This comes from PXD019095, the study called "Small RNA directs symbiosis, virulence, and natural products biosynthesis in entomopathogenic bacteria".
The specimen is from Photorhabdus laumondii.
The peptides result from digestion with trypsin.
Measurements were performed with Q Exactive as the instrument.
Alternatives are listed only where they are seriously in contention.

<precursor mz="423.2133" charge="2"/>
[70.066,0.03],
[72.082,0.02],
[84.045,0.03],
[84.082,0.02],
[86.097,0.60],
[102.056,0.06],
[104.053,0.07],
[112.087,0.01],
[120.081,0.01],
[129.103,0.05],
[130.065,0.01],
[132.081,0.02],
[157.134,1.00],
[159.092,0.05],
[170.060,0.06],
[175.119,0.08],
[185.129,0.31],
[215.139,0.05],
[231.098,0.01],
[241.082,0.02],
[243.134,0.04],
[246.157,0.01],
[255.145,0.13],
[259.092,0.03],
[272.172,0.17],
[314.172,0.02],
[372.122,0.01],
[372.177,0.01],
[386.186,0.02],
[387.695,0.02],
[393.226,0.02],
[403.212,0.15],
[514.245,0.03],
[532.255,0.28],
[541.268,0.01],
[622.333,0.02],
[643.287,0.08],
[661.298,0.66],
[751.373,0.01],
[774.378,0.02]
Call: ALEEMPR
Assignment confidence: firm
Chemical formula: C35H60N10O12S; Mass error: +0.9 ppm; Matched intensity: 92%; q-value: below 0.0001; From protein: Acetyltransferase component of pyruvate dehydrogenase complex (aceF, A0A6L9JLF1); Location: 372-378; Observed mass: 844.412 Da; Order not fixed by the main ion series: none
Peak labels:
70.066	imm P
84.045	imm E-H2O
86.097	imm L/I
102.056	imm E
104.053	imm M
112.087	imm R-NH3
157.134	a2
175.119	y1
185.129	b2
215.139	internal LE-CO
231.098	internal EE-CO
241.082	internal EE-H2O
243.134	internal LE
255.145	y2-NH3
259.092	internal EE
272.172	y2
314.172	b3
372.177	internal LEE
386.186	y3-NH3
387.695	y6++
403.212	y3
514.245	y4-H2O
532.255	y4
643.287	y5-H2O
661.298	y5
774.378	y6